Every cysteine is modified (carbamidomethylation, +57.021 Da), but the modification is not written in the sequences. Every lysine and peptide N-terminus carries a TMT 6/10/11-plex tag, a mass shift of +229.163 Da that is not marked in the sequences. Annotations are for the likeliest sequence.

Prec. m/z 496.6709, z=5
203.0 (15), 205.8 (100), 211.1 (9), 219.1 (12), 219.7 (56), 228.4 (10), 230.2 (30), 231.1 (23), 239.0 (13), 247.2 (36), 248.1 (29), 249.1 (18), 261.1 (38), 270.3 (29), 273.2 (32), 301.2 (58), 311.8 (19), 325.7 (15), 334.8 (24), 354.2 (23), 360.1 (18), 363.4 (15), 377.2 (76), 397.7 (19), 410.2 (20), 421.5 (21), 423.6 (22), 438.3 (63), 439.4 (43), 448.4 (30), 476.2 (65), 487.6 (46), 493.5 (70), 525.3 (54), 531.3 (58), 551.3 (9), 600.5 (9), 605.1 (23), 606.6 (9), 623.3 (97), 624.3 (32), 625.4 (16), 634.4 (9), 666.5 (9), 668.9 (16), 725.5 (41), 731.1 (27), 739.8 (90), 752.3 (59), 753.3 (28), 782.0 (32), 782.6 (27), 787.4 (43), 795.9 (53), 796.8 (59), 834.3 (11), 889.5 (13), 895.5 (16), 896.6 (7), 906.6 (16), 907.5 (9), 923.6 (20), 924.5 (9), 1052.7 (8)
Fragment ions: {"377.2": "y(3)", "476.2": "y(4)", "623.3": "y(5)", "752.3": "y(6)", "889.5": "y(7)", "906.6": "y(16)++", "301.2": "b(1)", "438.3": "b(2)", "219.7": "b(2)++", "270.3": "b(3)++", "334.8": "b(4)++", "363.4": "b(5)++", "634.4": "b(10)++", "739.8": "b(12)++", "795.9": "b(13)++", "531.3": "b(13)+++", "360.1": "y(3)-NH3", "273.2": "a(1)", "410.2": "a(2)", "725.5": "b(5) or y(12)-H2O++", "624.3": "y(5) 13C", "753.3": "y(6) 13C"}
Likeliest peptide: AHTEGSTVVRPLLHEFVSDR (0.99)
Share of listed intensity explained: 47%
Backbone bonds with an ion: 12 of 19
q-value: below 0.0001

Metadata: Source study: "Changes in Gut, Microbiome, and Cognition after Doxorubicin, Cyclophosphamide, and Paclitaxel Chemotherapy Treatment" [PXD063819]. Derived from Mus musculus. Protease: trypsin. Spectra were acquired on Orbitrap Eclipse. Fragment masses are of low resolution, good to about 0.5 m/z.